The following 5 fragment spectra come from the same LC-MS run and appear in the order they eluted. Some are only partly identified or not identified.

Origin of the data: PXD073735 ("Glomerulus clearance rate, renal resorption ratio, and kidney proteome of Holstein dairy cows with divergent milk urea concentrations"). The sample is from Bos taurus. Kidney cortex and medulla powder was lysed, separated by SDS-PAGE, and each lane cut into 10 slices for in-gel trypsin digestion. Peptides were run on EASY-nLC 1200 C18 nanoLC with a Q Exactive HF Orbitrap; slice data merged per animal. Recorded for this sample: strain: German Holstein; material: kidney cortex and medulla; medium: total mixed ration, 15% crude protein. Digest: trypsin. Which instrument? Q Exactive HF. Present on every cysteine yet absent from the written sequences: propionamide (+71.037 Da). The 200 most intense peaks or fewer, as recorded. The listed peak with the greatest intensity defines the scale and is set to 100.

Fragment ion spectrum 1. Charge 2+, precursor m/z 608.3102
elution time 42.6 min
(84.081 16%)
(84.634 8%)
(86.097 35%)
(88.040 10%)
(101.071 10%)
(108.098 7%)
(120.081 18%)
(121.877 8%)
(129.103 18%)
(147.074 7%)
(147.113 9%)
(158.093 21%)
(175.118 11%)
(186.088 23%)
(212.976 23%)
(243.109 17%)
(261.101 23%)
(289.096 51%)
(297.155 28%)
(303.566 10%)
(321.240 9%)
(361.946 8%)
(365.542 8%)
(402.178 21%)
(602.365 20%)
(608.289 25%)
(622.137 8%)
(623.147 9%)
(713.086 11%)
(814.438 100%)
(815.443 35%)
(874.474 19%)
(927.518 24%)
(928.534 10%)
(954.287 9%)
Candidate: NCLPDSVQIR
Chance of being right: 0.70
Neutral mass: 1214.606 Da
Fragment matches: 175.118 (y1+ +R); 602.365 (y5+); 814.438 (y7+ +PD); 927.518 (y8+ +L); 289.096 (b2+ +NC); 402.178 (b3+ +L); 158.093 (y1-NH3+); 261.101 (a2+); 86.097 (immonium L/I); 88.040 (immonium D); 101.071 (immonium Q); 815.443 (y7+ isotope)

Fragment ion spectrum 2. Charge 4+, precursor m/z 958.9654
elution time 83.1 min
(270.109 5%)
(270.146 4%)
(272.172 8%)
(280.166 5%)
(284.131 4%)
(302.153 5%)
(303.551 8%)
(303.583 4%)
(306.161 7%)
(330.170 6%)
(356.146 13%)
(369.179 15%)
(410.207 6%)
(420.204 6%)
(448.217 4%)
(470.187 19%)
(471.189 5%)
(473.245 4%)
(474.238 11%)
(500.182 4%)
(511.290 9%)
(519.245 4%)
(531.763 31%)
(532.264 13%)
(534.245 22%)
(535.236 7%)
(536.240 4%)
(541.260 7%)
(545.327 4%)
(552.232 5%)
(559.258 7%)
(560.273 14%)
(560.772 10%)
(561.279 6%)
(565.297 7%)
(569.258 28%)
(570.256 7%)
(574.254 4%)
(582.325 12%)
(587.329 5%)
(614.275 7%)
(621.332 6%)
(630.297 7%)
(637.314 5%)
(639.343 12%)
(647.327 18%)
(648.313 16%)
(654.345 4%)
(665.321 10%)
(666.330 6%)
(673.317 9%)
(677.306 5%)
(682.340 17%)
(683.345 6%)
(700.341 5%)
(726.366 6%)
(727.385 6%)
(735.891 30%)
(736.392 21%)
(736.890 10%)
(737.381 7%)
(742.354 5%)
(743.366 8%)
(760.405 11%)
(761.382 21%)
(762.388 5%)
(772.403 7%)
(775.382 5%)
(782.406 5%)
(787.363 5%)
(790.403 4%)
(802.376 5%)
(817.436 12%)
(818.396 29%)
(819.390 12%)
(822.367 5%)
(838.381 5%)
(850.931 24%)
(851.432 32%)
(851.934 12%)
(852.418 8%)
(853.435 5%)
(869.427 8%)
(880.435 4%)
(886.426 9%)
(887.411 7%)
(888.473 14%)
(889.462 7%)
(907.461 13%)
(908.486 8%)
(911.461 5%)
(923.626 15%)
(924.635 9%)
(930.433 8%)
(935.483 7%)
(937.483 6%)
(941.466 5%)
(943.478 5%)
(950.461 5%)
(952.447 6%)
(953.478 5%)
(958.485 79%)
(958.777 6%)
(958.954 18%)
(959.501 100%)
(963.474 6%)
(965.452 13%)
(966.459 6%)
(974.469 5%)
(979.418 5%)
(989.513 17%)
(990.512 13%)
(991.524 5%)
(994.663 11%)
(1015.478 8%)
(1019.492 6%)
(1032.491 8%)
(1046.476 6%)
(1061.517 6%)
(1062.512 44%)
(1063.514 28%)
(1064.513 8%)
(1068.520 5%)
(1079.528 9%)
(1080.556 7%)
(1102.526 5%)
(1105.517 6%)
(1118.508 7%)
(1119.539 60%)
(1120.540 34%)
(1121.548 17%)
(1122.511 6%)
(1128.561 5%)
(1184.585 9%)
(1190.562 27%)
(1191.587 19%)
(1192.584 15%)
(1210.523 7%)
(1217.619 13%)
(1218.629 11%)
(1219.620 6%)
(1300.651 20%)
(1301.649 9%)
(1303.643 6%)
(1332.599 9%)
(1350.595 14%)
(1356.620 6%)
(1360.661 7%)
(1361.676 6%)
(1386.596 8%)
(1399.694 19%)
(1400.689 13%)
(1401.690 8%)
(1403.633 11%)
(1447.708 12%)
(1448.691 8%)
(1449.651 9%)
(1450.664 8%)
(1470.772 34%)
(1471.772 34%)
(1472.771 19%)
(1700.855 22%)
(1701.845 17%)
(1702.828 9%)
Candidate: ASSTGMIIMDDVEVPEENVLPGVSGLAGPFGCLNNAR with an M+2 precursor
Chance of being right: 0.85
Chemical formula: C163H264N44O56S3 | Monoisotopic mass: 3829.8325 Da | Neutral mass: 3831.832 Da (M+2 peak) | Residues whose order the peaks leave open: A1-I7, M9-E13, P15-V19, P21-V23, G31-C32, N34-R37
Fragment matches: 474.238 (y4+); 587.329 (y5+ +L); 818.396 (y7+ +GC); 965.452 (y8+ +F); 1062.512 (y9+ +P); 531.763 (y9++); 1119.539 (y10+ +G); 560.273 (y10++); 1190.562 (y11+ +A); 1303.643 (y12+ +L); 1360.661 (y13+ +G); 1447.708 (y14+ +S); 1700.855 (y17+ +PGV); 850.931 (y17++); 907.461 (y18++ +L); 1191.587 (y23++); 648.313 (b7+); 761.382 (b8+ +I); 1350.595 (b13+); 1449.651 (b14+ +V); 1102.526 (y10-NH3+); 630.297 (b7-H2O+); 743.366 (b8-H2O+); 1332.599 (b13-H2O+); 302.153 (internal GMI); 356.146 (internal PEE); 470.187 (internal PEEN); 473.245 (internal IIMD); 569.258 (internal PEENV); 682.340 (internal PEENVL); 471.189 (internal PEEN isotope); 532.264 (y9++ isotope); 560.772 (y10++ isotope); 561.279 (y10++ 2nd isotope); 570.256 (internal PEENV isotope); 683.345 (internal PEENVL isotope); 762.388 (b8+ isotope); 851.432 (y17++ isotope); 851.934 (y17++ 2nd isotope); 966.459 (y8+ isotope); 1063.514 (y9+ isotope); 1064.513 (y9+ 2nd isotope); 1120.540 (y10+ isotope); 1121.548 (y10+ 2nd isotope); 1361.676 (y13+ isotope); 1450.664 (b14+ isotope); 1701.845 (y17+ isotope)

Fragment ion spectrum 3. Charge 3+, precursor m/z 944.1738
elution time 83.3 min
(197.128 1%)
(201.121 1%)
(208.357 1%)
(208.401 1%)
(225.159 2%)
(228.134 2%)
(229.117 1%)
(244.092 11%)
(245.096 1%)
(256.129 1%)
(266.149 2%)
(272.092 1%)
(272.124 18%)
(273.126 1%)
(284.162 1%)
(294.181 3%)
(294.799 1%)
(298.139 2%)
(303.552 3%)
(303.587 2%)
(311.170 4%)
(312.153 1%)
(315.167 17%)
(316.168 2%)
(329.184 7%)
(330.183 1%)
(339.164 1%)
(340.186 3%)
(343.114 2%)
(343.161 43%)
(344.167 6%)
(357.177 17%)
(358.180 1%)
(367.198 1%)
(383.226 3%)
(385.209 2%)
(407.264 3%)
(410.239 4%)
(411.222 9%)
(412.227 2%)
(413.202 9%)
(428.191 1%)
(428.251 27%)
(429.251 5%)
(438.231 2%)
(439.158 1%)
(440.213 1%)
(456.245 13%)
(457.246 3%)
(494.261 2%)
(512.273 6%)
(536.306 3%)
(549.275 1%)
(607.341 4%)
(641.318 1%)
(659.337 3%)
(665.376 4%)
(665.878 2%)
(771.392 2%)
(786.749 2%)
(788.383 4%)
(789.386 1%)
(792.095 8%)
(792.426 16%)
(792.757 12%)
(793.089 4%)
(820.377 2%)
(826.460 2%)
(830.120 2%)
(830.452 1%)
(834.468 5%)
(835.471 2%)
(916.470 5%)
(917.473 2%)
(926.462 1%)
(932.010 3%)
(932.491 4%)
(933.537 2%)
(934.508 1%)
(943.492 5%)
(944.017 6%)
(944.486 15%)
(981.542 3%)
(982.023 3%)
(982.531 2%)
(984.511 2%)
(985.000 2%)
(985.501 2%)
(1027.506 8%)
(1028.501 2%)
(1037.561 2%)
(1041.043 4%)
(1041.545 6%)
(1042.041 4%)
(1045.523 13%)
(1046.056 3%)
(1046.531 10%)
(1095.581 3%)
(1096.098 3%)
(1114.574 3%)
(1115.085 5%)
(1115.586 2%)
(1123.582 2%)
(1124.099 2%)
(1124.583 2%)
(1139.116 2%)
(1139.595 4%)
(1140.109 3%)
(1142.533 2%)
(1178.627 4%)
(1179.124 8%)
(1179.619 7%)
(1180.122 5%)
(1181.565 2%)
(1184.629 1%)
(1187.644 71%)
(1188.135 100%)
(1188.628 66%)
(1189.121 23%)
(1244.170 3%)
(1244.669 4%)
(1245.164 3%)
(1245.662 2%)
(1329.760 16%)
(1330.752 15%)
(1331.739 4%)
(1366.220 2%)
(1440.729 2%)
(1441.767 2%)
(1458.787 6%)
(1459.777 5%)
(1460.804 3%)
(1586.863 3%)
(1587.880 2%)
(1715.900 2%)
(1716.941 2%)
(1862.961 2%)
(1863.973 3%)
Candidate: VGDAIPSVEVFEKEPGNKVNLAELFK with an M+1 precursor
Chance of being right: 0.99
Chemical formula: C129H205N31O40 | Monoisotopic mass: 2828.4960 Da | Neutral mass: 2829.500 Da (M+1 peak) | Residues whose order the peaks leave open: V1-D3, P15-K18, N20-L21, F25-K26
Fragment matches: 294.181 (y2+ +FK); 407.264 (y3+ +L); 536.306 (y4+ +E); 607.341 (y5+ +A); 834.468 (y7+ +NL); 933.537 (y8+ +V); 1329.760 (y12+); 665.376 (y12++); 1458.787 (y13+ +E); 1586.863 (y14+ +K); 1715.900 (y15+ +E); 1862.961 (y16+ +F); 932.010 (y16++); 981.542 (y17++ +V); 1046.056 (y18++ +E); 1095.581 (y19++ +V); 1139.116 (y20++ +S); 1187.644 (y21++ +P); 1244.170 (y22++ +I); 272.124 (b3+ +VGD); 343.161 (b4+ +A); 456.245 (b5+ +I); 1114.574 (b11+); 1441.767 (y13-NH3+); 1037.561 (y18-NH3++); 1178.627 (y21-H2O++); 1179.124 (y21-NH3++); 438.231 (b5-H2O+); 315.167 (a4+); 428.251 (a5+); 201.121 (internal VE-CO); 228.134 (internal NL); 229.117 (internal VE); 244.092 (internal GDA); 266.149 (internal PSV-H2O); 284.162 (internal PSV); 357.177 (internal GDAI); 413.202 (internal PSVE); 512.273 (internal PSVEV); 659.337 (internal PSVEVF); 245.096 (internal GDA isotope); 273.126 (b3+ isotope); 316.168 (a4+ isotope); 344.167 (b4+ isotope); 358.180 (internal GDAI isotope); 429.251 (a5+ isotope); 457.246 (b5+ isotope); 665.878 (y12++ isotope); 835.471 (y7+ isotope); 1115.586 (b11+ isotope); 1179.619 (y21-NH3++ isotope); 1180.122 (y21-NH3++ 2nd isotope); 1188.135 (y21++ isotope); 1188.628 (y21++ 2nd isotope); 1189.121 (y21++ 3rd isotope); 1244.669 (y22++ isotope); 1245.164 (y22++ 2nd isotope); 1245.662 (y22++ 3rd isotope); 1330.752 (y12+ isotope); 1863.973 (y16+ isotope)

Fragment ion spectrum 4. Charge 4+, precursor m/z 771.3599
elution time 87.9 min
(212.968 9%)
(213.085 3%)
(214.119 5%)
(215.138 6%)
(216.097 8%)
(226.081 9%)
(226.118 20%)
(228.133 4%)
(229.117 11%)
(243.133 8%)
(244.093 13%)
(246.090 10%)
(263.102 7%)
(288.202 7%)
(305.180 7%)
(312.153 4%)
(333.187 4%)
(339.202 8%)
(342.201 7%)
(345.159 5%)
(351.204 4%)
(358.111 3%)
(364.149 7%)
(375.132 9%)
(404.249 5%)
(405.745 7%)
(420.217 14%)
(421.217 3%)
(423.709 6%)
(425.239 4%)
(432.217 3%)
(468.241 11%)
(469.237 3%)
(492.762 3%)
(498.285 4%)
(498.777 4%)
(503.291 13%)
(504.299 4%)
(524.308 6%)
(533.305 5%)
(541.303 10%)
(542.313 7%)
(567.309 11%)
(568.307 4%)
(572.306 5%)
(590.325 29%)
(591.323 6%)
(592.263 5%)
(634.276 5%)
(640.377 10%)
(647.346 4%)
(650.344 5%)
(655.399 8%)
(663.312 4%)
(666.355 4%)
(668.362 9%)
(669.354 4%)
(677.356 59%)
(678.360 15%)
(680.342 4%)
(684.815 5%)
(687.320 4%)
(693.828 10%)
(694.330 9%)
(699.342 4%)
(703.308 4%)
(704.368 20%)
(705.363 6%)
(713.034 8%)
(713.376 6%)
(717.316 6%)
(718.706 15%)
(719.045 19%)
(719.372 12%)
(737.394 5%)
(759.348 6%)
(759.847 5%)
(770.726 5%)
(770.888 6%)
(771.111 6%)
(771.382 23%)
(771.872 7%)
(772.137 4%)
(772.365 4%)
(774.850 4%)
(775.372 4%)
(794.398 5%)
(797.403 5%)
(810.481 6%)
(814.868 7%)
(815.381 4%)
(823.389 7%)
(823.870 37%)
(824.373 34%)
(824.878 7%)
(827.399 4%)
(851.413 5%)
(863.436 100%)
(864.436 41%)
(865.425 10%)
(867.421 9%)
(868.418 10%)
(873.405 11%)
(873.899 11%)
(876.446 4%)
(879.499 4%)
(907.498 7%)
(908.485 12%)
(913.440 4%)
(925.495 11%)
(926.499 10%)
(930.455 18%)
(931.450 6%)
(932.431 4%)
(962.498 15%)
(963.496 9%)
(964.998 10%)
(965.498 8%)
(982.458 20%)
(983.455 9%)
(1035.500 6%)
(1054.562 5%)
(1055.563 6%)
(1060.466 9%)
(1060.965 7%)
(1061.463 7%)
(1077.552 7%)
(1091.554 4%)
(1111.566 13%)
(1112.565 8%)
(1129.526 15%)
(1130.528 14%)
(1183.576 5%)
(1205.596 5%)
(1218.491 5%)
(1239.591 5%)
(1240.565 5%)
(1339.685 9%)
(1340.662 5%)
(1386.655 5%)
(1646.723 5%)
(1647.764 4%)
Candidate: VNTLSQ(+0.98)ELHSEFMEVMNEVWSSSQIR with an M+1 precursor
Chance of being right: 0.45
Close rivals: VN(+0.98)TLSQELHSEFMEVMNEVWSSSQIR with an M+1 precursor [0.45]
Neutral mass: 3081.410 Da (M+1 peak)
Fragment matches (first sequence): 288.202 (y2+ +IR); 503.291 (y4+ +SQ); 590.325 (y5+ +S); 677.356 (y6+ +S); 863.436 (y7+ +W); 432.217 (y7++); 962.498 (y8+ +V); 1091.554 (y9+ +E); 1205.596 (y10+ +N); 214.119 (b2+ +VN); 1239.591 (b11+); 1386.655 (b12+ +F); 693.828 (b12++); 759.348 (b13++ +M); 1646.723 (b14+ +E); 823.870 (b14++); 873.405 (b15++ +V); 1060.466 (b18++ +MNE); 423.709 (y7-NH3++); 814.868 (b14-H2O++); 771.111 (p++++); 345.159 (internal VMN); 364.149 (internal SEF); 375.132 (internal MNE); 591.323 (y5+ isotope); 678.360 (y6+ isotope); 694.330 (b12++ isotope); 759.847 (b13++ isotope); 824.373 (b14++ isotope); 824.878 (b14++ 2nd isotope); 864.436 (y7+ isotope); 873.899 (b15++ isotope); 963.496 (y8+ isotope); 1060.965 (b18++ isotope); 1061.463 (b18++ 2nd isotope)

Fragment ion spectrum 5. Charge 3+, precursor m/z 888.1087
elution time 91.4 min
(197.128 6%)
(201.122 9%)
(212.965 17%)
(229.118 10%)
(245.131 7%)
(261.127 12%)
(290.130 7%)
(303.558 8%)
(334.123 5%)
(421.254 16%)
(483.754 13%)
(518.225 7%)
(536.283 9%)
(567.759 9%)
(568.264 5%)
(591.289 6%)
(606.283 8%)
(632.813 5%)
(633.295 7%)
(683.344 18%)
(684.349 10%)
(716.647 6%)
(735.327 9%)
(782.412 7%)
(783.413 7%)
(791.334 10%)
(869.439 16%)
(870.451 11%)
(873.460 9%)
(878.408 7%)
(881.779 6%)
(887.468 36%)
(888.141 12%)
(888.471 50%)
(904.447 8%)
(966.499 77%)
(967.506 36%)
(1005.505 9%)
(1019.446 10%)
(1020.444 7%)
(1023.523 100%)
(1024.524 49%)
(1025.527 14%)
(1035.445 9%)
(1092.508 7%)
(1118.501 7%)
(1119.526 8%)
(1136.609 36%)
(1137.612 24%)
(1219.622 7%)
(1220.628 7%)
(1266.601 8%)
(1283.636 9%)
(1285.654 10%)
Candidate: WMSESGIIDVFLM(+15.99)LGPSVFDVFR with an M+1 precursor
Chance of being right: 0.98
Chemical formula: C124H185N27O34S2 | Monoisotopic mass: 2660.3019 Da | Neutral mass: 2661.304 Da (M+1 peak) | Residues whose order the peaks leave open: W1-I7, I8-D9, F11-L12, V21-R23
Fragment matches: 421.254 (y3+ +VFR); 536.283 (y4+ +D); 683.344 (y5+ +F); 782.412 (y6+ +V); 869.439 (y7+ +S); 966.499 (y8+ +P); 483.754 (y8++); 1023.523 (y9+ +G); 1136.609 (y10+ +L); 1283.636 (y11+ +M(+15.99)); 791.334 (b7+); 1019.446 (b9+ +ID); 1118.501 (b10+ +V); 1005.505 (y9-H2O+); 1266.601 (y11-NH3+); 290.130 (a2+); 881.779 (p-H2O+++); 201.122 (internal ID-CO); 229.118 (internal ID); 261.127 (internal LM(+15.99)); 684.349 (y5+ isotope); 783.413 (y6+ isotope); 967.506 (y8+ isotope); 1020.444 (b9+ isotope); 1024.524 (y9+ isotope); 1025.527 (y9+ 2nd isotope); 1137.612 (y10+ isotope)